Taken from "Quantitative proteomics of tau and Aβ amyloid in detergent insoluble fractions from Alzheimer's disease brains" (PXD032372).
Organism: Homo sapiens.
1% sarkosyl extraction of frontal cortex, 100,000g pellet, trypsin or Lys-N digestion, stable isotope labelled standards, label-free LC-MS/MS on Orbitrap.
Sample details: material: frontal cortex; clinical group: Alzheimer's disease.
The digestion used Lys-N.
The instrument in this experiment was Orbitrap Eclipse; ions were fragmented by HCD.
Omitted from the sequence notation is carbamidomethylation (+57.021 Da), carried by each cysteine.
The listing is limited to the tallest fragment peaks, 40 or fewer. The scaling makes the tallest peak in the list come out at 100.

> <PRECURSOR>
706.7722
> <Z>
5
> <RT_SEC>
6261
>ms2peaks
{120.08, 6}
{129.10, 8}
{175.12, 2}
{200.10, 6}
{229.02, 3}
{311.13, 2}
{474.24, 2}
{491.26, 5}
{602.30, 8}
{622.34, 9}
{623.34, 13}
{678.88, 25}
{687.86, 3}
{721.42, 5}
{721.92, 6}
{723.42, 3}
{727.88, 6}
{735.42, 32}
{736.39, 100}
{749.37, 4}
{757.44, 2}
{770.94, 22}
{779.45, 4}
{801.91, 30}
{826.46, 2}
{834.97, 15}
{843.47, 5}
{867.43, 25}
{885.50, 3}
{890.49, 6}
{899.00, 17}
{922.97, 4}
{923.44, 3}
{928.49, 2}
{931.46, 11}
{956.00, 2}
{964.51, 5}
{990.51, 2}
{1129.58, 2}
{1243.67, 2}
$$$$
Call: KVSNTLESRLDLIAQQMMPEVRGALFGANANR
Chance of being right: 0.90
Elemental formula: C150H253N47O47S2
Share of listed intensity explained: 88%
Cleavages seen: 15 of 31
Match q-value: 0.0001
Protein match: V-type proton ATPase subunit E 1 (ATP6V1E1, P36543)
Taxon: Homo sapiens
Fragment annotation:
120.08: F immonium
175.12: y1
200.10: internal AQ
474.24: y4
491.26: y14³⁺
602.30: y6
622.34: b11²⁺
623.34: y12²⁺
678.88: b12²⁺
687.86: y13²⁺
727.88: y14-NH3²⁺
735.42: b13²⁺
736.39: y14²⁺
749.37: y7
770.94: b14²⁺
801.91: y15²⁺
826.46: b15-NH3²⁺
834.97: b15²⁺
867.43: y16²⁺
890.49: b16-NH3²⁺
899.00: b16²⁺
931.46: y17²⁺
956.00: b17-NH3²⁺
964.51: b17²⁺
990.51: y10
1129.58: y11-NH3
1243.67: b11